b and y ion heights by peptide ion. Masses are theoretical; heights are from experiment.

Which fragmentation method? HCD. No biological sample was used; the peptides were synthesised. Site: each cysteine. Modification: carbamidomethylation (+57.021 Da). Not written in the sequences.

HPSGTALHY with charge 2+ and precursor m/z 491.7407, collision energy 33
[845.42,47%] <y8> | [801.40,1%] <b8> | [748.36,33%] <y7> | [664.34,75%] <b7> | [661.33,13%] <y6> |
[604.31,2%] <y5> | [551.26,17%] <b6> | [503.26,4%] <y4> | [432.22,11%] <y3> | [423.21,31%] <y8++> |
[401.20,14%] <b8++> | [332.67,7%] <b7++> | [322.15,2%] <b3> | [319.14,92%] <y2> | [235.12,100%] <b2> |
[182.08,8%] <y1>

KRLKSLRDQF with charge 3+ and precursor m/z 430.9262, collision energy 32
[893.48,1%] <y7> | [765.39,35%] <y6> | [678.36,19%] <y5> | [581.84,8%] <y9++> | [565.27,14%] <y4> |
[563.35,75%] <b9++> | [526.38,15%] <b4> | [499.32,100%] <b8++> | [447.25,1%] <y7++> | [441.80,9%] <b7++> |
[398.29,22%] <b3> | [363.75,2%] <b6++> | [307.21,4%] <b5++> | [294.14,4%] <y2> | [285.20,5%] <b2> |
[263.69,8%] <b4++> | [166.09,42%] <y1>

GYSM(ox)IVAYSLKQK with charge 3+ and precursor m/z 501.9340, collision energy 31
[1049.64,33%] <y9> | [936.55,56%] <y8> | [837.48,100%] <y7> | [766.45,55%] <y6> | [738.35,1%] <b7> |
[642.36,44%] <y11++> | [603.38,59%] <y5> | [598.84,12%] <y10++> | [568.24,4%] <b5> | [525.32,33%] <y9++> |
[516.35,18%] <y4> | [468.78,27%] <y8++> | [455.16,3%] <b4> | [419.25,22%] <y7++> | [403.27,26%] <y3> |
[383.73,16%] <y6++> | [308.12,10%] <b3> | [302.19,9%] <y5++> | [275.17,16%] <y2> | [258.68,4%] <y4++> |
[221.09,30%] <b2> | [147.11,16%] <y1>

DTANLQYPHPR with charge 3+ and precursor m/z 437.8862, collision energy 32
[910.49,9%] <y7> | [797.41,35%] <y6> | [669.35,59%] <y5> | [548.29,2%] <y9++> | [506.28,100%] <y4> |
[455.75,5%] <y7++> | [409.23,12%] <y3> | [335.18,5%] <y5++> | [288.12,1%] <b3> | [272.17,32%] <y2> |
[253.65,8%] <y4++> | [217.08,16%] <b2> | [205.12,4%] <y3++> | [175.12,30%] <y1>

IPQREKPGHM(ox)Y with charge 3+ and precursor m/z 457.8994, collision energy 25
[752.44,2%] <b6> | [629.80,100%] <y10++> | [624.35,1%] <b5> | [620.25,9%] <y5> | [595.81,3%] <b10++> |
[581.28,8%] <y9++> | [523.20,1%] <y4> | [522.29,12%] <b9++> | [517.25,1%] <y8++> | [466.18,1%] <y3> |
[425.25,1%] <b7++> | [376.72,5%] <b6++> | [374.68,1%] <y6++> | [339.20,1%] <b3> | [329.12,4%] <y2> |
[310.63,3%] <y5++> | [211.14,1%] <b2> | [182.08,1%] <y1>

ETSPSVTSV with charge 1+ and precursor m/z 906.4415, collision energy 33
[789.36,1%] <b8> | [702.33,7%] <b7> | [676.35,12%] <y7> | [601.28,16%] <b6> | [589.32,100%] <y6> |
[502.21,16%] <b5> | [492.27,4%] <y5> | [415.18,4%] <b4> | [405.23,8%] <y4> | [318.13,20%] <b3> |
[306.17,20%] <y3> | [231.10,9%] <b2> | [205.12,25%] <y2>

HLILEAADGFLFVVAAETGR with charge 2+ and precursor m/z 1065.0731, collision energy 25
[1992.08,6%] <y19> | [1879.00,60%] <y18> | [1796.96,5%] <b17> | [1765.91,59%] <y17> | [1667.92,6%] <b16> |
[1652.83,48%] <y16> | [1596.88,6%] <b15> | [1525.84,14%] <b14> | [1523.79,71%] <y15> | [1452.75,61%] <y14> |
[1426.77,13%] <b13> | [1381.71,54%] <y13> | [1327.70,12%] <b12> | [1266.68,67%] <y12> | [1209.66,19%] <y11> |
[1180.64,23%] <b11> | [1067.55,25%] <b10> | [1062.59,32%] <y10> | [949.51,29%] <y9> | [949.51,29%] <b18++> |
[920.48,8%] <b9> | [863.46,40%] <b8> | [802.44,22%] <y8> | [763.42,5%] <b14++> | [748.44,31%] <b7> |
[703.37,24%] <y7> | [677.40,38%] <b6> | [606.36,47%] <b5> | [604.30,31%] <y6> | [533.27,18%] <y5> |
[477.32,33%] <b4> | [462.23,7%] <y4> | [364.23,58%] <b3> | [333.19,12%] <y3> | [251.15,100%] <b2> |
[232.14,5%] <y2> | [175.12,13%] <y1>

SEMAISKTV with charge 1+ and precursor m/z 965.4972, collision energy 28
[848.42,57%] <b8> | [749.42,11%] <y7> | [747.37,13%] <b7> | [619.28,22%] <b6> | [618.38,7%] <y6> |
[547.34,13%] <y5> | [532.24,38%] <b5> | [434.26,43%] <y4> | [419.16,100%] <b4> | [348.12,32%] <b3> |
[347.23,23%] <y3> | [219.13,2%] <y2> | [217.08,10%] <b2>

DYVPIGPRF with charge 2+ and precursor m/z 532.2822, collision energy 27
[785.47,6%] <y7> | [686.40,100%] <y6> | [589.35,5%] <y5> | [476.26,12%] <y4> | [475.22,1%] <b4> |
[419.24,1%] <y3> | [393.24,5%] <y7++> | [378.17,8%] <b3> | [343.70,43%] <y6++> | [295.18,1%] <y5++> |
[279.10,55%] <b2> | [166.09,1%] <y1>

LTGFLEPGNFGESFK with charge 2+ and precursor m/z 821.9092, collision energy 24
[1428.68,5%] <y13> | [1371.66,2%] <y12> | [1224.59,16%] <y11> | [1111.51,25%] <y10> | [982.46,100%] <y9> |
[885.41,4%] <y8> | [828.39,1%] <y7> | [765.37,3%] <y14++> | [758.41,1%] <b7> | [714.84,2%] <y13++> |
[714.35,2%] <y6> | [661.36,19%] <b6> | [567.28,5%] <y5> | [532.31,9%] <b5> | [510.26,1%] <y4> |
[491.74,3%] <y9++> | [419.23,19%] <b4> | [381.21,4%] <y3> | [294.18,2%] <y2> | [272.16,4%] <b3> |
[215.14,8%] <b2> | [147.11,3%] <y1>

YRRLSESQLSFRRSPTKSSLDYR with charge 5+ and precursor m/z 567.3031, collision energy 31
[868.45,1%] <y7> | [748.72,1%] <y19+++> | [740.36,1%] <y6> | [719.71,1%] <y18+++> | [698.38,1%] <b17+++> |
[684.36,1%] <b11++> | [676.69,1%] <y17+++> | [655.69,1%] <b16+++> | [655.35,1%] <y11++> | [653.33,1%] <y5> |
[610.82,1%] <b10++> | [577.30,1%] <y10++> | [567.31,100%] <b9++> | [567.30,100%] <y14+++> | [566.29,1%] <y4> |
[538.29,1%] <y13+++> | [510.76,1%] <b8++> | [508.61,1%] <b12+++> | [453.21,1%] <y3> | [403.22,1%] <b6++> |
[338.70,1%] <b5++> | [338.18,30%] <y2> | [327.17,1%] <y5++> | [320.17,1%] <b2> | [238.64,1%] <b3++> |
[175.12,2%] <y1>

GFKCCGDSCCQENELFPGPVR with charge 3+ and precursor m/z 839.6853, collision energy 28
[1992.73,1%] <b16> | [1845.67,1%] <b15> | [1732.58,1%] <b14> | [1489.50,2%] <b12> | [1445.68,1%] <y12> |
[1360.45,2%] <b11> | [1285.65,3%] <y11> | [1232.40,2%] <b10> | [1157.59,9%] <y10> | [1156.98,1%] <y19++> |
[1072.36,4%] <b9> | [1028.55,18%] <y9> | [923.34,1%] <b15++> | [914.51,11%] <y8> | [912.33,3%] <b8> |
[866.79,7%] <b14++> | [825.30,8%] <b7> | [802.27,2%] <b13++> | [785.47,26%] <y7> | [745.25,2%] <b12++> |
[710.27,2%] <b6> | [680.73,2%] <b11++> | [672.38,44%] <y6> | [653.25,5%] <b5> | [536.69,1%] <b9++> |
[525.31,100%] <y5> | [493.22,4%] <b4> | [456.67,1%] <b8++> | [428.26,10%] <y4> | [371.24,5%] <y3> |
[336.70,3%] <y6++> | [333.19,2%] <b3> | [327.13,1%] <b5++> | [263.16,15%] <y5++> | [205.10,1%] <b2> |
[186.12,1%] <y3++> | [175.12,4%] <y1>